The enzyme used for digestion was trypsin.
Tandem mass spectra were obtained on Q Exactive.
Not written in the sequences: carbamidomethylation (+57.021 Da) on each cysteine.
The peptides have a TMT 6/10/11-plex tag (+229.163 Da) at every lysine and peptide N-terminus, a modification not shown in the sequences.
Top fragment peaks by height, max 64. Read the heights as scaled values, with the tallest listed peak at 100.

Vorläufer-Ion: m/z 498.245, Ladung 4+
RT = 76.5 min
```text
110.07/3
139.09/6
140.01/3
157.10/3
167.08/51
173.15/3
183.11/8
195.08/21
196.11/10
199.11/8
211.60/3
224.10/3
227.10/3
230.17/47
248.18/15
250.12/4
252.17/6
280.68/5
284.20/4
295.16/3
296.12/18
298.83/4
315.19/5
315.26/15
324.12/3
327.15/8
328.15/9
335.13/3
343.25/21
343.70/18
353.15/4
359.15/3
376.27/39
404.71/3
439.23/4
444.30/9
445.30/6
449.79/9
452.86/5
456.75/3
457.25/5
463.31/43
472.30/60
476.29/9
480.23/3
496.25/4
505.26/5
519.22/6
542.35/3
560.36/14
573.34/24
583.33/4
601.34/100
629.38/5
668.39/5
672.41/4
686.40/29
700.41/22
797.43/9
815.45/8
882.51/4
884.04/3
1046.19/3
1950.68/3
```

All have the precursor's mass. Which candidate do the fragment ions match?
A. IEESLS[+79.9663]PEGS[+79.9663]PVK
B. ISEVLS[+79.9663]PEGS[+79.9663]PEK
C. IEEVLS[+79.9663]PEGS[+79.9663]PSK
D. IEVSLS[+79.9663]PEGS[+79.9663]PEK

C
A count of matched b and y ions gives 4 for A, 2 for B, 8 for C and 3 for D.

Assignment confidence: 99%
Peaks accounted for: b3 = 601.34 | b2 = 472.30 | intact tag = 230.17 | y2 = 463.31 | y1 = 376.27 | y5-H3PO4 = 686.40 | a3 = 573.34 | b4 = 700.41 | b1 = 343.25 | y5-H3PO4++ = 343.70 | a1 = 315.26 | y3 = 560.36 | a2 = 444.30 | int. PE-CO = 199.11 | y6-H3PO4 = 815.45 | y2-H2O = 445.30 | y3++ = 280.68 | y4-H3PO4 = 629.38 | y4-H3PO4++ = 315.19 | a4 = 672.41 | b3-H2O = 583.33 | b6-H3PO4 = 882.51 | int. PE = 227.10 | y3-H2O = 542.35 | y7-H3PO4++ = 456.75